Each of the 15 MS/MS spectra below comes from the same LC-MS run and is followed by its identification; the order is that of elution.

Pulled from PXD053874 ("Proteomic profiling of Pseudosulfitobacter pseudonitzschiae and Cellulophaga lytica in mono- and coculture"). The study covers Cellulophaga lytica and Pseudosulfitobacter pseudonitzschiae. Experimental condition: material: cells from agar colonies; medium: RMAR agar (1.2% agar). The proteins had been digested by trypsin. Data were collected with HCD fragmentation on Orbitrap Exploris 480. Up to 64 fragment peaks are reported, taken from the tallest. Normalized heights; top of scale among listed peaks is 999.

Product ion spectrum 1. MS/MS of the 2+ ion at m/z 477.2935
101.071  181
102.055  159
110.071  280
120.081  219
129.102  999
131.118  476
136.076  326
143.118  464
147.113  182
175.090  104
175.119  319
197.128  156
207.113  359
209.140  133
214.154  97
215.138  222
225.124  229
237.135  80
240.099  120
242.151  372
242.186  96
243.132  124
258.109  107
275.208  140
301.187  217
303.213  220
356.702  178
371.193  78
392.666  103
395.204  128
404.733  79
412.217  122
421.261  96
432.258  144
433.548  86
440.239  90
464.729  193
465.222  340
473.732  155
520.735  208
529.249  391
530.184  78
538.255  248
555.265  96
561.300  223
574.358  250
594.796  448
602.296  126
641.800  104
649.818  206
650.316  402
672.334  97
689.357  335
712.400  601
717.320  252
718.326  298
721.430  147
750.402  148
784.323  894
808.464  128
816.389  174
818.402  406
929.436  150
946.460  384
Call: KLPNVTPGK [90%]
Mods: none
Intensity explained: 19%
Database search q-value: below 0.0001
Taxon: Cellulophaga lytica
Order taken from the database: K1-L2, P3-T6, P7-G8
Identified fragments: y1-H2O at 129.102, y7 at 712.400, y5-H2O++ at 242.151, y3 at 301.187, y1 at 147.113, y7++ at 356.702, y8-NH3 at 808.464, b2 at 242.186, y8-NH3++ at 404.733
Probable co-eluting peptide: LQLEQEQEEKR [z=3] - y1 at 175.119, y2 at 303.213, y3 at 432.258, y4 at 561.300, y5 at 689.357, y6 at 818.402, y7 at 946.460

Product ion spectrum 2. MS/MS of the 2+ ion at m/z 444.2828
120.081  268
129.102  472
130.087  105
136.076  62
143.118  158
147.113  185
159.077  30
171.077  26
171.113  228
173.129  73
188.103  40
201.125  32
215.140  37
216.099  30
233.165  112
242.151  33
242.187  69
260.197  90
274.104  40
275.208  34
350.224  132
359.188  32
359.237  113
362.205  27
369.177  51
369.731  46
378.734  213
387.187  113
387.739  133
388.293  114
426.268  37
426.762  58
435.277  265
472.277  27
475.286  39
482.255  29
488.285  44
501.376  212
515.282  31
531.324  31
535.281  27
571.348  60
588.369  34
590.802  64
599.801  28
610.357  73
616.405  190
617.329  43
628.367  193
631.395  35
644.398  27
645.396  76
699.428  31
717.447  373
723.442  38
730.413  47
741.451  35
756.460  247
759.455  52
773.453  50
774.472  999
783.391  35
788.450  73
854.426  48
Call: LGTDIKIK [99%]
Mods: none
Intensity explained: 71%
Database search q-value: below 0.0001
Taxon: Cellulophaga lytica
Order taken from the database: none
Identified fragments: y7 at 774.472, y1-H2O at 129.102, y6 at 717.447, precursor-H2O++ at 435.277, y7-H2O at 756.460, b2 at 171.113, y7-H2O++ at 378.734, y4 at 501.376, b6 at 628.367, y5 at 616.405, y1 at 147.113, a2 at 143.118, y7++ at 387.739, y6-H2O++ at 350.224, y3 at 388.293, b4 at 387.187, y1-NH3 at 130.087, y2 at 260.197, b6-H2O at 610.357, y2-H2O at 242.187, b4-H2O at 369.177, internal-GTD at 274.104, b7-H2O at 723.442, b7 at 741.451, internal-GT at 159.077

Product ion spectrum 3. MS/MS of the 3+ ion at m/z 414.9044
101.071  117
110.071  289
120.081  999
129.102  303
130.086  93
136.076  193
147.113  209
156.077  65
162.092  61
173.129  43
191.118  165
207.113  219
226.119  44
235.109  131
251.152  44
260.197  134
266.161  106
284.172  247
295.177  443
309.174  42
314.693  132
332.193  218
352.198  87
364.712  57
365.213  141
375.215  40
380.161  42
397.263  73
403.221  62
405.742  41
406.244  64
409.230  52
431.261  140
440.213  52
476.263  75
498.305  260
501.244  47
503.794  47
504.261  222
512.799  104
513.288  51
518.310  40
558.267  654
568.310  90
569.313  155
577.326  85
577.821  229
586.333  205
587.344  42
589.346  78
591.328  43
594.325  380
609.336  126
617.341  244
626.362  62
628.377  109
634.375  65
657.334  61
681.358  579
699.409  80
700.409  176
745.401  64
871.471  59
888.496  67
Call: AFRELQTLHK [99%]
Mods: none
Intensity explained: 47%
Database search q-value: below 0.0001
Taxon: Cellulophaga lytica
Order taken from the database: T7-L8
Identified fragments: immonium F at 120.081, y1-H2O at 129.102, immonium H at 110.071, y4 at 498.305, y2 at 284.172, b5 at 617.341, y9-NH3++ at 577.821, b4 at 504.261, y1 at 147.113, y9++ at 586.333, a2 at 191.118, y5-NH3 at 609.336, immonium Q at 101.071, y2-H2O at 266.161, y8++ at 512.799, y1-NH3 at 130.086, internal-TLH at 352.198, y9-H2O++ at 577.326, a5 at 589.346, a4 at 476.263, b6 at 745.401, y5 at 626.362, precursor-NH3+++ at 409.230, y8-H2O++ at 503.794, b5++ at 309.174, b3 at 375.215

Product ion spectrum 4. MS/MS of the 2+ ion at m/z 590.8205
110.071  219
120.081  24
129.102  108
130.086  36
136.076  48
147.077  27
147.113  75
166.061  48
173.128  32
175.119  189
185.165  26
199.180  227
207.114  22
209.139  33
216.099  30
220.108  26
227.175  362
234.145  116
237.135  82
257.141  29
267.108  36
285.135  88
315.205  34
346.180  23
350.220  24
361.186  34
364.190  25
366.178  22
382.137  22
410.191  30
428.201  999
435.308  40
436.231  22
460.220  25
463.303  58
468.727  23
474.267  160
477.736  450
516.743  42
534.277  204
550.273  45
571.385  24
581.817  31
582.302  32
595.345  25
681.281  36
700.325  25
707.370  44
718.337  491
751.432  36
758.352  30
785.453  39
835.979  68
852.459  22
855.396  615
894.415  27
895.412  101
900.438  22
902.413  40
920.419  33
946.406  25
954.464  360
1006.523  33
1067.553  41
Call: ILVHEDIADR [99%]
Mods: none
Intensity explained: 76%
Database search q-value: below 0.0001
Taxon: Cellulophaga lytica
Order taken from the database: E5-D6, A8-D9
Identified fragments: y7++ at 428.201, y7 at 855.396, y6 at 718.337, y8++ at 477.736, b2 at 227.175, y8 at 954.464, a2 at 199.180, immonium H at 110.071, y9++ at 534.277, y1 at 175.119, y4 at 474.267, internal-VH at 237.135, b4 at 463.303, b6 at 707.370, y9 at 1067.553, a4 at 435.308, internal-HE at 267.108, y3 at 361.186, internal-VH-CO at 209.139, b9 at 1006.523, precursor-NH3++ at 582.302, precursor-H2O++ at 581.817, y6-H2O at 700.325, internal-LVH at 350.220, y8-H2O++ at 468.727, internal-HED at 382.137, internal-VHE at 366.178

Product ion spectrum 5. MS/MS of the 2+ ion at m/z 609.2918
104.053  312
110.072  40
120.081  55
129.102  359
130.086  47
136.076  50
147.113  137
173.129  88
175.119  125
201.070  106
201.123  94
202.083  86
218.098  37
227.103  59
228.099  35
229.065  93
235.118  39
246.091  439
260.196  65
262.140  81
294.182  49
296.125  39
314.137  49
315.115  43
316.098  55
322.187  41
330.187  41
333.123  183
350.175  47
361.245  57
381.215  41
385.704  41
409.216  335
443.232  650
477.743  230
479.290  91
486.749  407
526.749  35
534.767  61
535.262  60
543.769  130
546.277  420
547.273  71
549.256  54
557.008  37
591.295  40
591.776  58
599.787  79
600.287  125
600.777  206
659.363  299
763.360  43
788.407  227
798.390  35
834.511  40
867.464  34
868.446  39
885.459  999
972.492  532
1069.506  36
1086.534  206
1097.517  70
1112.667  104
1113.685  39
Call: MNSPELHSFR [99%]
Mods: none
Intensity explained: 75%
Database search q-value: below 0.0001
Taxon: Cellulophaga lytica
Order taken from the database: none
Identified fragments: y7 at 885.459, y7++ at 443.232, y8 at 972.492, b2 at 246.091, y4 at 546.277, y8++ at 486.749, y3 at 409.216, immonium M at 104.053, y5 at 659.363, y8-H2O++ at 477.743, y6 at 788.407, precursor-NH3++ at 600.777, y9 at 1086.534, b3 at 333.123, y9++ at 543.769, precursor-H2O++ at 600.287, y1 at 175.119, b2-NH3 at 229.065, internal-NS at 202.083, y9-H2O++ at 534.767, y9-NH3++ at 535.262, internal-PE at 227.103, immonium F at 120.081, b3-NH3 at 316.098, internal-SPE at 314.137, b3-H2O at 315.115, y2 at 322.187, y5++ at 330.187, y6-H2O++ at 385.704, immonium H at 110.072, internal-SPE-H2O at 296.125, a2 at 218.098, y9-NH3 at 1069.506

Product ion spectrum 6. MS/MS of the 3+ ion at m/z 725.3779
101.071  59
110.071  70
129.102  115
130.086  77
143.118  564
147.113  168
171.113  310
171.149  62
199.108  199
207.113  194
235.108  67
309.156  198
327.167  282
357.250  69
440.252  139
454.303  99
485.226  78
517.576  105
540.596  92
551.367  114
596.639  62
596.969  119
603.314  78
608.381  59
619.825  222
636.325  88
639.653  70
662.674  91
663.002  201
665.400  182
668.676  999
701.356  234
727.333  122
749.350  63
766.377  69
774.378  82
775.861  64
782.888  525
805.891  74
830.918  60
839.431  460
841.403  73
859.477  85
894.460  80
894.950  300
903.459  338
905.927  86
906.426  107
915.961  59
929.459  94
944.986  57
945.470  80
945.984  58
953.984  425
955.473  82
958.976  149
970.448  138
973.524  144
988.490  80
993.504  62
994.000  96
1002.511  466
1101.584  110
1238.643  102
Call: GLPTQIYYHQNGHGGPPPIK [99%]
Mods: none
Intensity explained: 75%
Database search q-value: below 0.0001
Taxon: Cellulophaga lytica
Order taken from the database: G1-L2, G12-H13, G15-P16, P18-I19
Identified fragments: y18+++ at 668.676, a2 at 143.118, y14++ at 782.888, y18++ at 1002.511, y15++ at 839.431, y17++ at 953.984, y16++ at 903.459, b2 at 171.113, y16-NH3++ at 894.950, internal-PTQ at 327.167, y13++ at 701.356, y12++ at 619.825, internal-PT at 199.108, internal-GGPP at 309.156, y7 at 665.400, y1 at 147.113, y10 at 973.524, internal-LPTQ at 440.252, y1-H2O at 129.102, y11 at 1101.584, y12 at 1238.643, y4 at 454.303, y18-NH3++ at 994.000, y17+++ at 636.325, y9 at 859.477, y14-NH3++ at 774.378, y17-NH3++ at 945.470, internal-PTQIY at 603.314, y1-NH3 at 130.086, immonium H at 110.071, y3 at 357.250, internal-PTQIYY at 766.377, y18-H2O++ at 993.504, y15-NH3++ at 830.918, immonium Q at 101.071, y6 at 608.381, y17-H2O++ at 944.986

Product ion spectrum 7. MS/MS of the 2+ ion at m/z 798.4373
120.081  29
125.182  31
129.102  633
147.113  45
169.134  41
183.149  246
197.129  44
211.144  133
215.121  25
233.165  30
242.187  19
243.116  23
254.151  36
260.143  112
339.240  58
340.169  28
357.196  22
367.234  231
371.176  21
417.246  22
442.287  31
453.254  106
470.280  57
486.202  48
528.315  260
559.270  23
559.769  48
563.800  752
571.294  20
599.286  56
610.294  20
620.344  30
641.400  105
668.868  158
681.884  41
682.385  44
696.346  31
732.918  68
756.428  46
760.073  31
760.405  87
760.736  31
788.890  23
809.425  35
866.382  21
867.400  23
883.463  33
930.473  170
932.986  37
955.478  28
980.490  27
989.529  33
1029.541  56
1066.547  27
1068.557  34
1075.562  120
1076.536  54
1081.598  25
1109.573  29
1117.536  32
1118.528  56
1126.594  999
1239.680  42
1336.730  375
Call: MKPIPVC[+71.0371]DIPNGLK [90%]
Taxon: Cellulophaga lytica
Identified fragments: y10 at 1126.594, y10++ at 563.800, y1-H2O at 129.102, y12 at 1336.730, y5 at 528.315, internal-PI-CO at 183.149, y8 at 930.473, y12++ at 668.868, internal-PI at 211.144, b2 at 260.143, b4-NH3 at 453.254, y6 at 641.400, y13++ at 732.918, internal-KPI at 339.240, b4 at 470.280, y9 at 1029.541, internal-PVC[+71.0371]DI at 599.286, internal-PVC[+71.0371]D at 486.202, y7 at 756.428, y1 at 147.113, internal-PV at 197.129, y11 at 1239.680, internal-PV-CO at 169.134, b9 at 1068.557, a4 at 442.287, y11++ at 620.344, y10-NH3 at 1109.573, b3-NH3 at 340.169, b8 at 955.478, b2-NH3 at 243.116, b3 at 357.196, internal-PVC[+71.0371] at 371.176, y2-H2O at 242.187

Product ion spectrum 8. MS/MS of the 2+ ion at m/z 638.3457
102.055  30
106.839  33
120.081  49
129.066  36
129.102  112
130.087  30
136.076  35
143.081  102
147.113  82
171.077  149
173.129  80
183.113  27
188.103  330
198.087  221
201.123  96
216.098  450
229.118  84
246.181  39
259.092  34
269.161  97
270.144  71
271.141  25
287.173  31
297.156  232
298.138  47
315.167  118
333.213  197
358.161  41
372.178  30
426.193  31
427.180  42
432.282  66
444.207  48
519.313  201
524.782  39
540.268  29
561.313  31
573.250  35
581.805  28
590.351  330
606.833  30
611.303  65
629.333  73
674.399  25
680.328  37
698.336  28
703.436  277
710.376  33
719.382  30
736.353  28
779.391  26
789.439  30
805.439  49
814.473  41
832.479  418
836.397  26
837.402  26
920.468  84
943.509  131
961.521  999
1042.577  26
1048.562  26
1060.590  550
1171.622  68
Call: NTVEELASVSVK [99%]
Mods: none
Intensity explained: 80%
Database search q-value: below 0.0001
Taxon: Cellulophaga lytica
Order taken from the database: N1-T2
Identified fragments: y9 at 961.521, y10 at 1060.590, b2 at 216.098, y8 at 832.479, y6 at 590.351, a2 at 188.103, y7 at 703.436, b3-H2O at 297.156, b2-H2O at 198.087, y5 at 519.313, y3 at 333.213, y9-H2O at 943.509, b3 at 315.167, y1-H2O at 129.102, internal-TV at 201.123, internal-VE at 229.118, y1 at 147.113, internal-TV-CO at 173.129, precursor-H2O++ at 629.333, y4 at 432.282, b4 at 444.207, b3-NH3 at 298.138, b4-NH3 at 427.180, internal-VEE at 358.161, y8-H2O at 814.473, y2 at 246.181, b5 at 573.250, internal-EE at 259.092, a3 at 287.173, immonium E at 102.055, internal-EEL at 372.178, y1-NH3 at 130.087, internal-TV-H2O at 183.113, y10-H2O at 1042.577

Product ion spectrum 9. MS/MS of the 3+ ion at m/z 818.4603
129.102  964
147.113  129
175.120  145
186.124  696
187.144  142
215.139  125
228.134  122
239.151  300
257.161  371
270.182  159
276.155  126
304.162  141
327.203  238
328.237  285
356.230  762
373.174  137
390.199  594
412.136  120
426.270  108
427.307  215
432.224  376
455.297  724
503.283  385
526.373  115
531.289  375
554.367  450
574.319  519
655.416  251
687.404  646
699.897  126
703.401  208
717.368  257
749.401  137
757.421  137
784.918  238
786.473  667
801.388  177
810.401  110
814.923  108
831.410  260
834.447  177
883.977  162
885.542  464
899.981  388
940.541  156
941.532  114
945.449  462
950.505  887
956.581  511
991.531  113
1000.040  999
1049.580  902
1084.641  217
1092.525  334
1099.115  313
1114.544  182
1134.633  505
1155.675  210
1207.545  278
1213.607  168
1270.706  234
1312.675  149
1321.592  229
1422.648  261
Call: GKAVVVTGLDDKDAQAVVLAINEK [99%]
Mods: none
Intensity explained: 76%
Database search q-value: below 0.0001
Taxon: Cellulophaga lytica
Order taken from the database: G1-K2, G8-L9
Identified fragments: y19++ at 1000.040, y1-H2O at 129.102, y20++ at 1049.580, y18++ at 950.505, b4 at 356.230, b5 at 455.297, b2 at 186.124, y7 at 786.473, y6 at 687.404, y3 at 390.199, y5 at 574.319, y9 at 956.581, y22++ at 1134.633, y8 at 885.542, b6 at 554.367, y17++ at 899.981, y4 at 503.283, b3 at 257.161, y21++ at 1099.115, b3-H2O at 239.151, a4 at 328.237, b7 at 655.416, b16++ at 784.918, y12 at 1270.706, y10 at 1084.641, a5 at 427.307, y11 at 1155.675, b17++ at 834.447, b18++ at 883.977, internal-AVV at 270.182, b10 at 940.541, b15++ at 749.401, y14++ at 757.421, y3-NH3 at 373.174, y1 at 147.113, y2 at 276.155, y13++ at 699.897, internal-IN at 228.134, a6 at 526.373, y19-NH3++ at 991.531, y15++ at 814.923

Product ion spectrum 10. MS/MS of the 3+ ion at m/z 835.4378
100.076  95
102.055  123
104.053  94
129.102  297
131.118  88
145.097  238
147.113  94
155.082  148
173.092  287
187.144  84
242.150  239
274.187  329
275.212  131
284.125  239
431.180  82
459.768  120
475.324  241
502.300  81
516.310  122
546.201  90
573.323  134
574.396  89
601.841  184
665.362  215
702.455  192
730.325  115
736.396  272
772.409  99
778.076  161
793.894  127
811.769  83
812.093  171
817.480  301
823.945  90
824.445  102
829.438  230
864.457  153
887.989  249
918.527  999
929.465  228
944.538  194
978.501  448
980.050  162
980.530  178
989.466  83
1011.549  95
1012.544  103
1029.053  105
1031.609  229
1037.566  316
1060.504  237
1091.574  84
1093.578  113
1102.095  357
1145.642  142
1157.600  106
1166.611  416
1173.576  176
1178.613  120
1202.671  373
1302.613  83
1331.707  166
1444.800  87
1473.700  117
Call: ATEEDALKAMLEGNLTDQVSLKK [99%]
Mods: none
Intensity explained: 75%
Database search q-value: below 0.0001
Taxon: Cellulophaga lytica
Order taken from the database: A1-T2, S20-L21
Identified fragments: y8 at 918.527, y21++ at 1166.611, y11 at 1202.671, y20++ at 1102.095, y19++ at 1037.566, y7 at 817.480, y1-H2O at 129.102, b2 at 173.092, y16++ at 887.989, y4 at 475.324, b3-H2O at 284.125, a2 at 145.097, b10 at 1060.504, precursor-H2O+++ at 829.438, y9 at 1031.609, b9 at 929.465, y17++ at 944.538, y6 at 702.455, y11++ at 601.841, b11 at 1173.576, y12 at 1331.707, y18++ at 980.050, y21+++ at 778.076, b2-H2O at 155.082, y10 at 1145.642, y10++ at 573.323, y2 at 275.212, b15++ at 793.894, immonium E at 102.055, y9++ at 516.310, y8++ at 459.768, b14 at 1473.700, b7 at 730.325, y20-NH3++ at 1093.578, y21-H2O++ at 1157.600, y19-NH3++ at 1029.053, y15++ isotope at 824.445, immonium M at 104.053, y1 at 147.113, b5 at 546.201, y15++ at 823.945, y5 at 574.396, y13 at 1444.800, b12 at 1302.613, b4 at 431.180

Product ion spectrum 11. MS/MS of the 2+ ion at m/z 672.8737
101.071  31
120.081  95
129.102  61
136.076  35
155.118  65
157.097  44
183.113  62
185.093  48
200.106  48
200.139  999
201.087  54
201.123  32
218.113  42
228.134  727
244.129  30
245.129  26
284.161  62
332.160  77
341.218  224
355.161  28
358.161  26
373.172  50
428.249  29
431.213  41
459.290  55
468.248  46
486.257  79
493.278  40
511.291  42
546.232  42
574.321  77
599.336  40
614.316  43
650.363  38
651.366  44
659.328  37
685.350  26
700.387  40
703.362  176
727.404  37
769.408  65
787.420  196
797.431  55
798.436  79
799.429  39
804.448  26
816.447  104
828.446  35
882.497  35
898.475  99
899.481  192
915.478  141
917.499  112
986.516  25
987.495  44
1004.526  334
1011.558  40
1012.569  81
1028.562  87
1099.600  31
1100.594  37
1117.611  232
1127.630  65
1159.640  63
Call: NIISEVQLETAK [90%]
Mods: none
Intensity explained: 52%
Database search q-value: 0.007
Taxon: Cellulophaga lytica
Order taken from the database: N1-I2, E5-K12
Identified fragments: a2 at 200.139, b2 at 228.134, y9 at 1004.526, y10 at 1117.611, b3 at 341.218, y8-H2O at 899.481, y8 at 917.499, y1-H2O at 129.102, y9-NH3 at 987.495, y4-NH3 at 431.213, y10-H2O isotope at 1100.594, y2-NH3 at 201.123, immonium Q at 101.071, y10-H2O at 1099.600, b4 at 428.249, y9-H2O at 986.516

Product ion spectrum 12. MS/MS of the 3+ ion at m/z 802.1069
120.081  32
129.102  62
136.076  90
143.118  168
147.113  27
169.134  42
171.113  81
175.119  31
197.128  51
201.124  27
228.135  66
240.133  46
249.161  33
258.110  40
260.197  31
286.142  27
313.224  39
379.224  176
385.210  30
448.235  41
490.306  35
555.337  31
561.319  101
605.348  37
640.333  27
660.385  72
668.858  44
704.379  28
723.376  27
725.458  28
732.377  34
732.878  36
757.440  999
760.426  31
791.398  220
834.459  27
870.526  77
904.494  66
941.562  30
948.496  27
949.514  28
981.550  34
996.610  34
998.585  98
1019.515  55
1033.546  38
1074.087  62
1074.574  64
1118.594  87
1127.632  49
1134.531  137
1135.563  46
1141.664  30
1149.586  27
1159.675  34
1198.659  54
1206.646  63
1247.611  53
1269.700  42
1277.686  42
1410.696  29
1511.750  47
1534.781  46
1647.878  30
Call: GSIGETIVQHLAAEGAIPVIVC[+71.0371]R [90%]
Taxon: Cellulophaga lytica
Identified fragments: y6 at 757.440, y6++ at 379.224, internal-IG-CO at 143.118, y4 at 561.319, y9 at 998.585, b11-NH3 at 1118.594, internal-IG at 171.113, y7 at 870.526, y5 at 660.385, internal-VQ at 228.135, b12 at 1206.646, y20++ at 1074.087, y11 at 1198.659, internal-PV at 197.128, y10 at 1127.632, b3-H2O at 240.133, b16 at 1534.781, y12 at 1269.700, internal-PV-CO at 169.134, b13 at 1277.686, y3 at 448.235, internal-AEG at 258.110, b15++ isotope at 732.878, b15++ at 732.377, y9-NH3 at 981.550, y1 at 175.119, y14++ at 760.426, internal-LAAE at 385.210, y8 at 941.562, b17 at 1647.878, internal-SI at 201.124, b15-H2O++ at 723.376, b7-H2O at 640.333

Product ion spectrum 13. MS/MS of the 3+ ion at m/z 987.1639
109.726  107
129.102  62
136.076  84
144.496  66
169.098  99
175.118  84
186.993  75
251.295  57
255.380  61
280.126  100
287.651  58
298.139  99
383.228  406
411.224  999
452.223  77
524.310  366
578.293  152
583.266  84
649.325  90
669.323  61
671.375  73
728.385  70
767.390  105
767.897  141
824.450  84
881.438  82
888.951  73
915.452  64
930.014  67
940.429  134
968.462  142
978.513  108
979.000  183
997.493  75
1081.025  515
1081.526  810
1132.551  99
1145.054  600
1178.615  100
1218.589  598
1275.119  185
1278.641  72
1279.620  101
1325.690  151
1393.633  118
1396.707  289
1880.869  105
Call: [Gln->pyro-Glu]-QSVLLFGAPAIAATDKDFYSAQVMNYR [99%]
Mods: cyclisation to pyroglutamate on the N-terminus
Intensity explained: 69%
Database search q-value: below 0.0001
Taxon: Cellulophaga lytica
Order taken from the database: Q1-V3, P9-I11, A12-K16, D17-Y19, A21-V23, N25-Y26
Identified fragments: b4 at 411.224, y19++ isotope at 1081.526, y21++ at 1145.054, y22++ at 1218.589, y19++ at 1081.025, a4 at 383.228, b5 at 524.310, y23++ at 1275.119, y8 at 968.462, y16++ at 940.429, y11 at 1393.633, b3-H2O at 280.126, internal-AP at 169.098, b3 at 298.139, y1 at 175.118, immonium Y at 136.076, y4 at 583.266, y7 at 881.438, y3 at 452.223, b6 at 671.375, b7 at 728.385

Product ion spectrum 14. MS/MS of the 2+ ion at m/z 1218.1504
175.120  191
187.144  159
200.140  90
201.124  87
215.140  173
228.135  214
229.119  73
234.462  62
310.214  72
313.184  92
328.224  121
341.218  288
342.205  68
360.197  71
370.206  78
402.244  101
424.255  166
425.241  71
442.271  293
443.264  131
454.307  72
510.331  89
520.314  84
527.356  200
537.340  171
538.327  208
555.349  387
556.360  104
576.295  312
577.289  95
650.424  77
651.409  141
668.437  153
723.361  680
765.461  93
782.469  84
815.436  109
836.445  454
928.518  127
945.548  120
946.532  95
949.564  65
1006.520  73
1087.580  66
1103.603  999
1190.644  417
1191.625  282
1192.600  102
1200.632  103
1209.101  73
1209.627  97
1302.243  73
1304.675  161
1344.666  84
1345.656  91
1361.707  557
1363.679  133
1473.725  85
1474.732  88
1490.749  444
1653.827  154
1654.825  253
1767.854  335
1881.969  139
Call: TLLNLLNYEGNSPGIIFC[+71.0371]NLR [90%]
Taxon: Cellulophaga lytica
Identified fragments: y9 at 1103.603, y5 at 723.361, y12 at 1361.707, y6 at 836.445, y13 at 1490.749, y10 at 1190.644, b5 at 555.349, y15 at 1767.854, y4 at 576.295, b4 at 442.271, internal-LLN at 341.218, y14 isotope at 1654.825, internal-LN at 228.135, b5-NH3 at 538.327, a5 at 527.356, y1 at 175.120, b2 at 215.140, b5-H2O at 537.340, b4-H2O at 424.255, y11 at 1304.675, a2 at 187.144, y14 at 1653.827, b6 at 668.437, b6-NH3 at 651.409, b8-NH3 at 928.518, b3 at 328.224, b8 at 945.548, y3 at 402.244, precursor-NH3++ at 1209.627, b7-NH3 at 765.461, internal-LN-CO at 200.140, y13-NH3 isotope at 1474.732, y13-NH3 at 1473.725, y12-NH3 at 1344.666, b7 at 782.469, b6-H2O at 650.424, internal-LLNL at 454.307, b3-H2O at 310.214, b4-NH3 at 425.241

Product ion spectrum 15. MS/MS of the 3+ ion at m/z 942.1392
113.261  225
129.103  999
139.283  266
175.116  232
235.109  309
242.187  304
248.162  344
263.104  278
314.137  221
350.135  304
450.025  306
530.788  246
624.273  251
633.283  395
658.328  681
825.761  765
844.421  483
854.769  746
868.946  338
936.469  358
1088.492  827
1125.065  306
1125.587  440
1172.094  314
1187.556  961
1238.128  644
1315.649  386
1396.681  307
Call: DFSPEKEFTTTLIKVEDAYQSFTK [90%]
Mods: none
Intensity explained: 81%
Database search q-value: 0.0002
Taxon: Cellulophaga lytica
Order taken from the database: D1-F2, P4-L12, E16-D17, A18-Q20, S21-F22, T23-K24
Identified fragments: y1-H2O at 129.103, y10 at 1187.556, y9 at 1088.492, y21+++ at 825.761, y22+++ at 854.769, y11++ at 658.328, y21++ at 1238.128, y7 at 844.421, b11-H2O++ at 633.283, y11 at 1315.649, precursor-NH3+++ at 936.469, y2 at 248.162, b15++ at 868.946, b20++ at 1172.094, a2 at 235.109, b12 at 1396.681, internal-IK at 242.187, b3 at 350.135, b2 at 263.104, internal-SPE at 314.137